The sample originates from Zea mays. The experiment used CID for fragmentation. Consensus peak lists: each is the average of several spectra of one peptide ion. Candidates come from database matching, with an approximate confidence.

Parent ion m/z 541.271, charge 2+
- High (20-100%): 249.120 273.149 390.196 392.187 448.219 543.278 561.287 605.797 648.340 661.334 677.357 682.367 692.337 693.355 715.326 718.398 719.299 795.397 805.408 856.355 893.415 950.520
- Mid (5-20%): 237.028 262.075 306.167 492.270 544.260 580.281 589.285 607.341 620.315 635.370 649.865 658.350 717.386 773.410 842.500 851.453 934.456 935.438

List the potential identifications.
FEIMIDTGR, probability 99%

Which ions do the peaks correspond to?
448.22 → y4
561.29 → y5
692.34 → y6
805.41 → y7
934.46 → y8
390.20 → b3
543.28 → y5-H2O
544.26 → y5-NH3
249.12 → a2

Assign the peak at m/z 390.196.
Peak at m/z 390.196, assigned b3: the first 3 residues (FEI), charge 1+.

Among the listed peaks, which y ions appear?
y4, y5, y6, y7 and y8.

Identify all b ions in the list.
b3.